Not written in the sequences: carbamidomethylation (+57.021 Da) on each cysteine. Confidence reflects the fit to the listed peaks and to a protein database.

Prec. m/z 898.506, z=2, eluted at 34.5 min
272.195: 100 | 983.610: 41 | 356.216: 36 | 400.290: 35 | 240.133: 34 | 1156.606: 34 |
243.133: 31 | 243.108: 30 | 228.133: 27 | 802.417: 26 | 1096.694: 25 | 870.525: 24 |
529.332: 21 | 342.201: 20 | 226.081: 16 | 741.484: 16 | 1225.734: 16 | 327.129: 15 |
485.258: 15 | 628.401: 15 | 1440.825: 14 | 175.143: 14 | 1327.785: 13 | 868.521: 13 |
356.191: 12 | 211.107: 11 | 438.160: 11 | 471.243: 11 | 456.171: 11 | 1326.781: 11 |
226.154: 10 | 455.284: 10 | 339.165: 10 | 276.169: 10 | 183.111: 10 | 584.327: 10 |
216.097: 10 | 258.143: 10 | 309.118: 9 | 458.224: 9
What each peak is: nothing assigned
Plausible peptides: not identified
Neutral mass: 1794.997 Da

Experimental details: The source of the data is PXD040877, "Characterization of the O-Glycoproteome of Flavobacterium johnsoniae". Taxon: Flavobacterium johnsoniae UW101. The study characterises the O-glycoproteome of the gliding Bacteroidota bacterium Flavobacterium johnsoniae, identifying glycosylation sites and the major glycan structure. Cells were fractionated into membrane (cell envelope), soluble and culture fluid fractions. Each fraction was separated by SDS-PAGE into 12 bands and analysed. Proteolytic enzyme: trypsin. Data acquired on Orbitrap Fusion Lumos.